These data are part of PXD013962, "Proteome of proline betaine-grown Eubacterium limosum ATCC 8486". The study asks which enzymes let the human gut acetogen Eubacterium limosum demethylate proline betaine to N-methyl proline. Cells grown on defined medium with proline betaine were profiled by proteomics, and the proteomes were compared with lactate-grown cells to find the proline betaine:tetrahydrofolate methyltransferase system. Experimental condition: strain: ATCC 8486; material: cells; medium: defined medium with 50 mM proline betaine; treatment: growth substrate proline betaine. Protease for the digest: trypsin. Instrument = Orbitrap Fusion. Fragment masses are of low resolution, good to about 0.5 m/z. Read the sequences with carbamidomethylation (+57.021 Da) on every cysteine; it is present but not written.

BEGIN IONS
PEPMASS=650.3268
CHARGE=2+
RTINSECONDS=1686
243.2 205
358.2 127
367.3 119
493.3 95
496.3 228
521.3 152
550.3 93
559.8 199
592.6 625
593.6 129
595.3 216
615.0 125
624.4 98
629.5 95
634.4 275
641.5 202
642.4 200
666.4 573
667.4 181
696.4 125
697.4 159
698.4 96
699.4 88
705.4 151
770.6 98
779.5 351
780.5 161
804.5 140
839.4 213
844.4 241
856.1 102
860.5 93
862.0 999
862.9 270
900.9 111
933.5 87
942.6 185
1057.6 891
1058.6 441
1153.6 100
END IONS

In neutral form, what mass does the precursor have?
M = (m/z − 1.00728) × 2 = 1298.639 Da.

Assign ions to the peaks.
367.3: y3 +GYK | 496.3: y4 +E | 595.3: y5 +V | 666.4: y6 +A | 779.5: y7 +L | 942.6: y8 +Y | 1057.6: y9 +D | 243.2: b2 +IE | 358.2: b3 +D | 521.3: b4 +Y | 634.4: b5 +L | 705.4: b6 +A | 804.5: b7 +V | 933.5: b8 +E | 1153.6: b10 +GY | 493.3: a4 | 641.5: prec-H2O++ | 667.4: y6 isotope | 780.5: y7 isotope | 1058.6: y9 isotope

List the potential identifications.
IEDYLAVEGYK
Probability correct: 99%

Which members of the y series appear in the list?
y3, y4, y5, y6, y7, y8 and y9.

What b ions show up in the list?
b2, b3, b4, b5, b6, b7, b8 and b10.

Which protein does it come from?
NADH-quinone oxidoreductase subunit NuoF (PTZ04_05915, A0ABT5ULK6), residues 120 to 130; the same sequence is also encoded elsewhere (other genes: 1).